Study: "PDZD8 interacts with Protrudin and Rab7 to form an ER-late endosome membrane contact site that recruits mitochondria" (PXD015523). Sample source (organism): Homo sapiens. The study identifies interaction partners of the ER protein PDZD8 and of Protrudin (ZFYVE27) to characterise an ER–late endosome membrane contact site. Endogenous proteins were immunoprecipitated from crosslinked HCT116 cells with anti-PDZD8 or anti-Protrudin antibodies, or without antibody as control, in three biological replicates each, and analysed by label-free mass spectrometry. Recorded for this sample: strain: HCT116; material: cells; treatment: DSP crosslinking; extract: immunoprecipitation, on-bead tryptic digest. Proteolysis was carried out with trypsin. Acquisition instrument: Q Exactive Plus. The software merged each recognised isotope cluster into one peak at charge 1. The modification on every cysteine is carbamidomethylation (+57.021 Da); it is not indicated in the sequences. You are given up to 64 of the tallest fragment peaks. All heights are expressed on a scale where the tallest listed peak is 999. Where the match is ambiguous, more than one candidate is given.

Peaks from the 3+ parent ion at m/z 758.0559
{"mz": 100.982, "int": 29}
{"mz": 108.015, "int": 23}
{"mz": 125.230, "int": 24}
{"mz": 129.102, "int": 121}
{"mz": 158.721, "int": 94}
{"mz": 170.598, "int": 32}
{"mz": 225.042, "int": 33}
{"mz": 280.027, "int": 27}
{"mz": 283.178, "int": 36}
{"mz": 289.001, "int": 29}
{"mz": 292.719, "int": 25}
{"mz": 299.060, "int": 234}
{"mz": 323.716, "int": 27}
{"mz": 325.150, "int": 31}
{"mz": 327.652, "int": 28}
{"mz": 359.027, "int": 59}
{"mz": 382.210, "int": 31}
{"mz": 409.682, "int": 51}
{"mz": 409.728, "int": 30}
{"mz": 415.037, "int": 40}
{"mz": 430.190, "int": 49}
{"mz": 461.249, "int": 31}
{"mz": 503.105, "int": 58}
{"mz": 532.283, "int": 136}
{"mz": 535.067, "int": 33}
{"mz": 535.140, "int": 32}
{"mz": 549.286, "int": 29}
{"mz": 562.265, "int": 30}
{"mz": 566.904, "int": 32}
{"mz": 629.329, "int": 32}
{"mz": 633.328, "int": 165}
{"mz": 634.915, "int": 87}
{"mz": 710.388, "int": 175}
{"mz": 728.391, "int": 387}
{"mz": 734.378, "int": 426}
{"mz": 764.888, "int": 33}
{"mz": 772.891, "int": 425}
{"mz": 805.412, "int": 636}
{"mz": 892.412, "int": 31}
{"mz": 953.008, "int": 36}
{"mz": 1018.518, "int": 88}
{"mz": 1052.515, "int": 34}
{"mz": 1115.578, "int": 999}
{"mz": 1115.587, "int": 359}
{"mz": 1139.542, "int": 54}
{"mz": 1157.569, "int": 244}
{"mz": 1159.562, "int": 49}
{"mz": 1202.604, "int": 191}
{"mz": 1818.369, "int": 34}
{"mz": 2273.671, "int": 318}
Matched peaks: y5 461.249 | y6 +A 532.283 | y7 +T 633.328 | y8 +T 734.378 | y9 +A 805.412 | y12 +GGV 1018.518 | y13 +P 1115.578 | y14 +S 1202.604 | y18 2+ 772.891 | b7 629.329 | b8 +V 728.391 | b13 1157.569 | y13-H2O 2+ 549.286 | b8-H2O 710.388 | internal PGGVA 382.210 | internal PSGTS 430.190
Proposed sequence: EKGSVGAVPSGTSPGGVATTAAAGSR
P(correct): 0.90
Next best: none in contention
Modified residues: none; Formula: C93H158N30O36; Calculated monoisotopic mass: 2271.1455 Da; Precursor mass error: +0.2 ppm; Matched intensity: 65%; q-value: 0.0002